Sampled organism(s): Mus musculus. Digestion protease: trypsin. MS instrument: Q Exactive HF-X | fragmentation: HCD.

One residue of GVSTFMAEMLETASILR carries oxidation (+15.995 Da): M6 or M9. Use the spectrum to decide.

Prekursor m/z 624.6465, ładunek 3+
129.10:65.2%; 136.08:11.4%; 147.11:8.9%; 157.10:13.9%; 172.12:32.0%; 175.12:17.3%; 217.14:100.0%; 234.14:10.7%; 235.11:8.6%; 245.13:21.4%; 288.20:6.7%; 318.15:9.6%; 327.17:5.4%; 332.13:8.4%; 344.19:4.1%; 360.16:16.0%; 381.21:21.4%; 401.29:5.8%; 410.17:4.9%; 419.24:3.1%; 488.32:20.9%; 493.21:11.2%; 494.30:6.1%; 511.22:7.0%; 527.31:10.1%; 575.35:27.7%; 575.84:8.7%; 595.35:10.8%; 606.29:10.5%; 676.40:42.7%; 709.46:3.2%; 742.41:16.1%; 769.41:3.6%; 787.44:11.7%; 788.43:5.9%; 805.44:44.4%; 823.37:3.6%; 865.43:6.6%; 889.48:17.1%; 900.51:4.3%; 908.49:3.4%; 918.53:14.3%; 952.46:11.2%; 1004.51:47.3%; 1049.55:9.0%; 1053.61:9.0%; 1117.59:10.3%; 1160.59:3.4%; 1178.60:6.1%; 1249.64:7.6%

Putting the modification on M9 matches y9 at 1049.55, y10 at 1178.60 and y11 at 1249.64; putting it on M6 does not. Assigned site M9: GVSTFMAEM[Oxidation]LETASILR.

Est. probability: 0.99
Marked peaks:
| m/z | ion |
|---|---|
| 129.10 | a2 |
| 157.10 | b2 |
| 175.12 | y1 |
| 288.20 | y2 |
| 327.17 | b4-H2O |
| 332.13 | int MAE |
| 401.29 | y3 |
| 488.32 | y4 |
| 823.37 | b8 |
| 1049.55 | y9 |
| 1160.59 | y10-H2O |
| 1178.60 | y10 |
| 1249.64 | y11 |
Further peaks fit a co-eluting peptide: MLDFFTIFSK, 2+, precursor 624.82. Ions: y1 147.11, y2 234.14, b2 245.13, b3 360.16, y3 381.21, y4 494.30, y5 595.35, y6 742.41, y7 889.48, y8 1004.51, y9 1117.59